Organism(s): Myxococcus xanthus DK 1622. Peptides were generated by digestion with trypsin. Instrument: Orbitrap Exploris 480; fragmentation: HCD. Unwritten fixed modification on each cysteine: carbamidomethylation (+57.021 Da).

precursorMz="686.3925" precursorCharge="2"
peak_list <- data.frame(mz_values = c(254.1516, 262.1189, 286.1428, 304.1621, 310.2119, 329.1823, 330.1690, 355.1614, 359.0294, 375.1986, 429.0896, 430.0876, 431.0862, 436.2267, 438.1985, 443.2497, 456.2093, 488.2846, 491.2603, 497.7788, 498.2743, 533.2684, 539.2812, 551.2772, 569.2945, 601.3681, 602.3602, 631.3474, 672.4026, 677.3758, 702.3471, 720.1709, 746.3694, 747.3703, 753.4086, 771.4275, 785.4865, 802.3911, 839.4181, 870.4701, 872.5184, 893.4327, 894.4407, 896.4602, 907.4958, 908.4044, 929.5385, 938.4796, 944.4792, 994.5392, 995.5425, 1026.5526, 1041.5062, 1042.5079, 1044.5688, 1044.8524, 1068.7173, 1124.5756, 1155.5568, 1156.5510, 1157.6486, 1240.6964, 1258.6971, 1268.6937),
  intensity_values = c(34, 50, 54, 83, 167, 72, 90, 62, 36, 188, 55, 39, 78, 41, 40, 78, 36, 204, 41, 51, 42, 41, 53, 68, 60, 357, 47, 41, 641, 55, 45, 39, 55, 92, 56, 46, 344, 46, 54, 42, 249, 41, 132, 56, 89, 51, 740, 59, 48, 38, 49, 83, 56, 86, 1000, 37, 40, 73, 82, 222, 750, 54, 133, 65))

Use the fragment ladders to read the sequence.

The uncharged mass of the precursor at m/z 686.3925 (2+) is 1370.770 Da.

Take water plus a proton (19.018) as the start and read the y series from the C-terminus:
y2 304.1621: +285.1443 = possibly E + R, or V + W
y3 375.1986: +71.0365 = A
y4 488.2846: +113.0860 = L/I
y5 601.3681: +113.0835 = L/I
y6 672.4026: +71.0345 = A
y7 785.4865: +113.0839 = L/I
y8 872.5184: +87.0319 = S
y9 929.5385: +57.0201 = G
y10 1044.5688: +115.0303 = D
y11 1157.6486: +113.0798 = L/I
y12 1258.6971: +101.0485 = T
Last y ion to MH+: 113.08 = L/I

With a proton (1.007) as the starting point, the b ladder from the N-terminus reads:
b? 443.2497: +442.2424 = a gap (residues unknown)
b? 771.4275: +328.1778 = a gap (residues unknown)

Putting the steps together: LTLDGSLALLA<gap 285.1443>. This is not a full sequence. Read L as L or I.

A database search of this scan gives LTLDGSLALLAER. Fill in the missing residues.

ER weighs 285.144, for the gap of 285.1443.
The whole peptide comes to 1370.777 Da, against 1370.770 measured.

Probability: 99%
What each peak is: 304.1621 y(2); 310.2119 b(3)-H2O; 329.1823 int(GSLA); 375.1986 y(3); 443.2497 b(4); 488.2846 y(4); 569.2945 b(6)-H2O; 601.3681 y(5); 672.4026 y(6); 753.4086 b(8)-H2O; 771.4275 b(8); 785.4865 y(7); 872.5184 y(8); 929.5385 y(9); 1026.5526 y(10)-H2O; 1044.5688 y(10); 1157.6486 y(11); 1240.6964 y(12)-H2O; 1258.6971 y(12)